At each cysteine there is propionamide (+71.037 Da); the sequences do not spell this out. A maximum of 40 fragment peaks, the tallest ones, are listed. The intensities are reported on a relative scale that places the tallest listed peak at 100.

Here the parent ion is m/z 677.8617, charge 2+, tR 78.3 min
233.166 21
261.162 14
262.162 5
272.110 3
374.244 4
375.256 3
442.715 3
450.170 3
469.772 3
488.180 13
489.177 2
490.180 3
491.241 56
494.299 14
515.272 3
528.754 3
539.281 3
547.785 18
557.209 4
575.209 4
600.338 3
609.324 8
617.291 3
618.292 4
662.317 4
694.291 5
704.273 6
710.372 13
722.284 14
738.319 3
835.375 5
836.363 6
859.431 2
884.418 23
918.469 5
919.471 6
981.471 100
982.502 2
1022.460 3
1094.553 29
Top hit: FILPCTDSFIK (near certain)
Modified residues: only the fixed ones
Elemental formula: C64H99N13O17S
Monoisotopic mass: 1353.7003 Da
Mass error: +6.3 ppm
Cleavages seen: 6 of 10
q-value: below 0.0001
Species: Homo sapiens
Precursor neutral mass: 1353.709 Da
Peptide ends: one end was not made by the enzyme
Order taken from the database: F1-I2, S8-K11
Identified fragments: 494.299 [y4]; 609.324 [y5]; 710.372 [y6]; 884.418 [y7]; 442.715 [y7^2+]; 981.471 [y8]; 491.241 [y8^2+]; 1094.553 [y9]; 547.785 [y9^2+]; 261.162 [b2]; 374.244 [b3]; 233.166 [a2]; 488.180 [int(PCTD)]; 575.209 [int(PCTDS)]; 722.284 [int(PCTDSF)]

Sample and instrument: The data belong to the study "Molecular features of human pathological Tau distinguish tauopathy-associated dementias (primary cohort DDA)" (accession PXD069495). The origin of the sample is Homo sapiens. Cleavage enzyme: trypsin. MS used: timsTOF Pro.